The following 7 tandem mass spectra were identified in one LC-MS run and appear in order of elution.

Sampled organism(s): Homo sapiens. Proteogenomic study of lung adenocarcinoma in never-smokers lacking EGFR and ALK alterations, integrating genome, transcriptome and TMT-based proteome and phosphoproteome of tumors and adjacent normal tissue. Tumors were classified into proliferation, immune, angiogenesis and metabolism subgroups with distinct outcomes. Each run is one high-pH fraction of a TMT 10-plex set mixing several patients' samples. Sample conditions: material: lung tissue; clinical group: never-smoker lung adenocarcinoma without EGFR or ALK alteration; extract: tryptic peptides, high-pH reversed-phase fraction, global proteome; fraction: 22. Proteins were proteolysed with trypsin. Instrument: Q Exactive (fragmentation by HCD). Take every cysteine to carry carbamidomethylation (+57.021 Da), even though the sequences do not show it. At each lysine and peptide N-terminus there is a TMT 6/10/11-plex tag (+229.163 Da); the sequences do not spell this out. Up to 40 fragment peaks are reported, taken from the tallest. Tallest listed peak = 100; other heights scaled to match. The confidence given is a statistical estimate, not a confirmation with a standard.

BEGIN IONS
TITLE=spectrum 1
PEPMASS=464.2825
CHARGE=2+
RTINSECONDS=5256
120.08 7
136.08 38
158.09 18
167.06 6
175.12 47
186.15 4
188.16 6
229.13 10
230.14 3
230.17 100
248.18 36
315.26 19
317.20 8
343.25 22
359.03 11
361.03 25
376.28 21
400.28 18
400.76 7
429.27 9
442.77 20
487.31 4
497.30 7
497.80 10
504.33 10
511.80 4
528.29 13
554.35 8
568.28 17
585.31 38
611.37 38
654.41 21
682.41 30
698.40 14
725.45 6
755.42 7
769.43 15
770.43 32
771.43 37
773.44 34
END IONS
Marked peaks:
- y1 +R, 175.12
- y6, 528.29
- y7 +G, 585.31
- b1 +L, 343.25
- b2 +G, 400.28
- b4 +PG, 554.35
- b5 +G, 611.37
- b6 +A, 682.41
- y1-17, 158.09
- y2-17, 229.13
- y7-17, 568.28
- a1, 315.26
- a6, 654.41
- whole tag, 230.17
Top hit: LGPGGAAR, probability 99%
PTMs: only the fixed ones | Chemical formula: C37[13C]4H71N12[15N]O11 | Mass error: +0.4 ppm | Explained intensity: 51% | Neutral mass: 926.550 Da | Residues the ladder does not order: P3-G4

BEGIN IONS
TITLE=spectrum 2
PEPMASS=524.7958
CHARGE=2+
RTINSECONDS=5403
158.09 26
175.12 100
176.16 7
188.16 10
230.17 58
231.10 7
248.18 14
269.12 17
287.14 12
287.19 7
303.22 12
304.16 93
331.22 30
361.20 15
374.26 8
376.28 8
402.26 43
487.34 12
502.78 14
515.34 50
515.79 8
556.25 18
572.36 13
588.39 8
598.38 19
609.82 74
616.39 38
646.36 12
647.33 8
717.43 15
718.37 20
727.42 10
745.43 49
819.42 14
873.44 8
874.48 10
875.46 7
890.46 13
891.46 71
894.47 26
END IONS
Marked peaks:
- y1 +R, 175.12
- y2 +E, 304.16
- y5 +LTE, 647.33
- y6 +A, 718.37
- b1 +T, 331.22
- b2 +A, 402.26
- b3 +L, 515.34
- b4 +T, 616.39
- b5 +E, 745.43
- b6 +E, 874.48
- y1-17, 158.09
- y2-17, 287.14
- b4-18, 598.38
- b5-18, 727.42
- a1, 303.22
- a2, 374.26
- a3, 487.34
- a4, 588.39
- a5, 717.43
- precursor-18^2+, 515.79
- int. TE, 231.10
- whole tag, 230.17
Top hit: TALTEER, probability 99%
PTMs: only the fixed ones | Chemical formula: C41[13C]4H78N11[15N]O16 | Mass error: +0.7 ppm | Explained intensity: 65% | Neutral mass: 1047.577 Da | Residues the ladder does not order: none

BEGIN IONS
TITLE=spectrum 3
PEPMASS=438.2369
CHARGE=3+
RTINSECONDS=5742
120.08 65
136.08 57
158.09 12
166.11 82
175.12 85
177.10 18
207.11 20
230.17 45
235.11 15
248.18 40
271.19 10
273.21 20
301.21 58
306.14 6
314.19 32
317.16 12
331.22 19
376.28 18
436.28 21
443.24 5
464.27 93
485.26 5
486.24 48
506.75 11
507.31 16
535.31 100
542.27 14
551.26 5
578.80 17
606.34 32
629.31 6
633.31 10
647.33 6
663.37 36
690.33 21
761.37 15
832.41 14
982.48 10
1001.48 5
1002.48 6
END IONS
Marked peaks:
- y1 +R, 175.12
- y2 +R, 331.22
- y2^2+, 166.11
- y9^2+, 506.75
- b1 +A, 301.21
- b2 +Y, 464.27
- b3 +A, 535.31
- b4 +A, 606.34
- b5 +G, 663.37
- b8 +FGD, 982.48
- y1-17, 158.09
- y2-17, 314.19
- y4-18, 485.26
- y4-17, 486.24
- y5-17, 633.31
- y5-17^2+, 317.16
- y6-17, 690.33
- y7-17, 761.37
- y8-17, 832.41
- a1, 273.21
- a2, 436.28
- a3, 507.31
- int. YA-28, 207.11
- int. YA, 235.11
- int. YAA, 306.14
- imm F, 120.08
- imm Y, 136.08
- whole tag, 230.17
Top hit: AYAAGFGDRR, probability 99%
PTMs: only the fixed ones | Chemical formula: C55[13C]4H90N17[15N]O16 | Mass error: +0.2 ppm | Explained intensity: 86% | Neutral mass: 1311.689 Da | Residues the ladder does not order: F6-D8

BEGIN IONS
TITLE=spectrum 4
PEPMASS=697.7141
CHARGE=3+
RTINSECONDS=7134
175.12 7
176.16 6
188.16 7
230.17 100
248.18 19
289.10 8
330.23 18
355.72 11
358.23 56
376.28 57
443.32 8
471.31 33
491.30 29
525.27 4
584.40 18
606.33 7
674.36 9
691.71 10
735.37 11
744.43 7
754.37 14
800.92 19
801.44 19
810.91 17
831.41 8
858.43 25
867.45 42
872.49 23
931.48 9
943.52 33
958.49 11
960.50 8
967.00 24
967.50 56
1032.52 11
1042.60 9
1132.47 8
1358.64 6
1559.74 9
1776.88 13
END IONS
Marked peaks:
- y1 +K, 376.28
- y2 +D, 491.30
- y3 +D, 606.33
- y4 +E, 735.37
- y7^2+ +GTR, 525.27
- y11^2+, 674.36
- y12^2+ +C, 754.37
- y13^2+ +L, 810.91
- y14^2+ +L, 867.45
- b1 +Q, 358.23
- b2 +L, 471.31
- b3 +L, 584.40
- b4 +C, 744.43
- b5 +G, 801.44
- b6 +A, 872.49
- b7 +A, 943.52
- b8 +V, 1042.60
- b13^2+, 800.92
- b14^2+ +D, 858.43
- y7-17, 1032.52
- a1, 330.23
- a2, 443.32
- precursor-18^3+, 691.71
- int. CGA, 289.10
- whole tag, 230.17
Top hit: QLLCGAAVGTREDDK, probability 99%
PTMs: only the fixed ones | Chemical formula: C82[13C]8H153N23[15N]2O29S | Mass error: +0.4 ppm | Explained intensity: 74% | Neutral mass: 2090.120 Da | Residues the ladder does not order: G9-R11

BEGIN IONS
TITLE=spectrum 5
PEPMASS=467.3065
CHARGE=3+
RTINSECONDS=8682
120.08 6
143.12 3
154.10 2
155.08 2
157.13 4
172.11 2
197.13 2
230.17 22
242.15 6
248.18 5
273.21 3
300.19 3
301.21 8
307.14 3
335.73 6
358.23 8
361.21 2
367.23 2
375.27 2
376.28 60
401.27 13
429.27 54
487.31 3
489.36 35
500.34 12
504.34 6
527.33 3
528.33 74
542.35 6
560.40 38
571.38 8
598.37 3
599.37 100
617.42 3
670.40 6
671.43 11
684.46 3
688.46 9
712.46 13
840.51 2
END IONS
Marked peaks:
- y1 +K, 376.28
- y2 +L, 489.36
- y3 +A, 560.40
- y4 +Q, 688.46
- y5^2+ +L, 401.27
- b1 +A, 301.21
- b2 +G, 358.23
- b3 +A, 429.27
- b4 +V, 528.33
- b5 +A, 599.37
- b6 +L, 712.46
- b7 +Q, 840.51
- y4-17, 671.43
- a1, 273.21
- a4, 500.34
- a5, 571.38
- a6, 684.46
- int. LQ, 242.15
- whole tag, 230.17
Top hit: AGAVALQALK, probability 99%
PTMs: only the fixed ones | Chemical formula: C58[13C]8H116N14[15N]2O16 | Mass error: +0.9 ppm | Explained intensity: 86% | Neutral mass: 1398.898 Da | Residues the ladder does not order: none

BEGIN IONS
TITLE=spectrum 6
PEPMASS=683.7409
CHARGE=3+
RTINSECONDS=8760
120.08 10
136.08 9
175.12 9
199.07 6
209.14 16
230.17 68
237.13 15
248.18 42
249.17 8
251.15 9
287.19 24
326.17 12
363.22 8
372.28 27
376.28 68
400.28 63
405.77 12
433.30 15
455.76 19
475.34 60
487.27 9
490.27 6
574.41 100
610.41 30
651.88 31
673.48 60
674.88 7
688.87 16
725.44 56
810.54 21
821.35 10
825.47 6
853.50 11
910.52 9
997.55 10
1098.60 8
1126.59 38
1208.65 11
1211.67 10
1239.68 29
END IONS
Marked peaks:
- y1 +K, 376.28
- y2 +V, 475.34
- y3 +V, 574.41
- y4 +V, 673.48
- y5 +H, 810.54
- y5^2+, 405.77
- y13^2+, 825.47
- b1 +G, 287.19
- b2 +I, 400.28
- b4 +PL, 610.41
- b5 +D, 725.44
- b6 +Q, 853.50
- b7 +G, 910.52
- b8 +S, 997.55
- b9 +E, 1126.59
- b10 +L, 1239.68
- b11^2+ +H, 688.87
- a2, 372.28
- a9, 1098.60
- int. HV-28, 209.14
- int. HV, 237.13
- int. LH, 251.15
- int. PLD, 326.17
- whole tag, 230.17
Top hit: GIPLDQGSELHVVVK, probability 99%
PTMs: only the fixed ones | Chemical formula: C87[13C]8H159N21[15N]2O26 | Mass error: -1.3 ppm | Explained intensity: 79% | Neutral mass: 2048.201 Da | Residues the ladder does not order: P3-L4

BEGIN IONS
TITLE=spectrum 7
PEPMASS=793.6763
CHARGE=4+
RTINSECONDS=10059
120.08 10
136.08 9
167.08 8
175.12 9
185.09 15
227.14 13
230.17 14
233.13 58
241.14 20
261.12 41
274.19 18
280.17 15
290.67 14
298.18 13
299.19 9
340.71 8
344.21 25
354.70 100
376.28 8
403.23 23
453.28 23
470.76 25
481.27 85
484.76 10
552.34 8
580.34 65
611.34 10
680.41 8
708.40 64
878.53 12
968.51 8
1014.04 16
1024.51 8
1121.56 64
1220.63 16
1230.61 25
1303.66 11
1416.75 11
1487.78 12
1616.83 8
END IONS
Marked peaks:
- y1 +R, 175.12
- y2 +V, 274.19
- y3 +E, 403.23
- y9, 1024.51
- y10 +P, 1121.56
- y11 +V, 1220.63
- b1 +N, 344.21
- b2 +H, 481.27
- b2^2+, 241.14
- b3 +V, 580.34
- b3^2+, 290.67
- b4 +Q, 708.40
- b4^2+, 354.70
- b6 +PY, 968.51
- b6^2+, 484.76
- y12-64, 1303.66
- y13-64, 1416.75
- y14-64, 1487.78
- y15-64, 1616.83
- a2, 453.28
- a3, 552.34
- a4, 680.41
- int. PS-18, 167.08
- int. PS, 185.09
- int. PY-28, 233.13
- int. PY, 261.12
- int. IPS-18, 280.17
- int. IPS, 298.18
- int. PSILEA, 611.34
- imm F, 120.08
- imm Y, 136.08
- whole tag, 230.17
Top hit: NHVQPYIPSILEALM[+15.9949]VPTSQGFTEVR, probability 90%
PTMs: oxidation on M15 | Chemical formula: C140[13C]4H228N35[15N]O42S | Mass error: +3.9 ppm | Explained intensity: 87% | Neutral mass: 3170.676 Da | Residues the ladder does not order: P5-Y6, I7-M15, T18-T23